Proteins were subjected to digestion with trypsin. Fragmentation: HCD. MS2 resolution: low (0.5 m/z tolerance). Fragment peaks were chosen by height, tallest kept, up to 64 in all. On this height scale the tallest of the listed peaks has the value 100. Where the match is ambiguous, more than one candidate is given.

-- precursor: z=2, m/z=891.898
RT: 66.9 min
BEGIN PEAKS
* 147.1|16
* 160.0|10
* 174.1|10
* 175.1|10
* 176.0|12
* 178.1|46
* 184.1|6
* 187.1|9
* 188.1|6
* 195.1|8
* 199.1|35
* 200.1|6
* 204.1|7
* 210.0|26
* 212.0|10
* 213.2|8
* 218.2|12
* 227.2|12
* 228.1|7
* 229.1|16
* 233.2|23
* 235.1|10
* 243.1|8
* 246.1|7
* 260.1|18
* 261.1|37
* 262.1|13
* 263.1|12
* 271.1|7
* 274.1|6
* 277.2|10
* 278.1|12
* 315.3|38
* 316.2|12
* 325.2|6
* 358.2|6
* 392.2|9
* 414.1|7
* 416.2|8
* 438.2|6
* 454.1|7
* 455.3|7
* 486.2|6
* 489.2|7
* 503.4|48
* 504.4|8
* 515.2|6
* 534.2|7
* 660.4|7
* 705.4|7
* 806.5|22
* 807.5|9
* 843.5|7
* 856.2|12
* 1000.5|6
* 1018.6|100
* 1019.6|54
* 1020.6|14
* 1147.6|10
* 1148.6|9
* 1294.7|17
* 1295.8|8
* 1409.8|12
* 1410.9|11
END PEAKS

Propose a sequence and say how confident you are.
{"MELDFEPDTSDGGTLR": 0.99}

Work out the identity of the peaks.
[(175.1, "y1"), (233.2, "a2"), (243.1, "b2-H2O"), (261.1, "b2"), (489.2, "b4"), (503.4, "y5"), (504.4, "y5 M+1"), (705.4, "y7"), (806.5, "y8"), (807.5, "y8 M+1"), (1000.5, "y10-H2O"), (1018.6, "y10"), (1019.6, "y10 M+1"), (1147.6, "y11"), (1294.7, "y12"), (1295.8, "y12 M+1"), (1409.8, "y13"), (1410.9, "y13 M+1")]

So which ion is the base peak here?
m/z 1018.6 is due to y10, that is, the last 10 residues (PDTSDGGTLR), charge 1+.

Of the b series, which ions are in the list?
b2 and b4.

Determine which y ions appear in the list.
y1, y5, y7, y8, y10, y11, y12 and y13.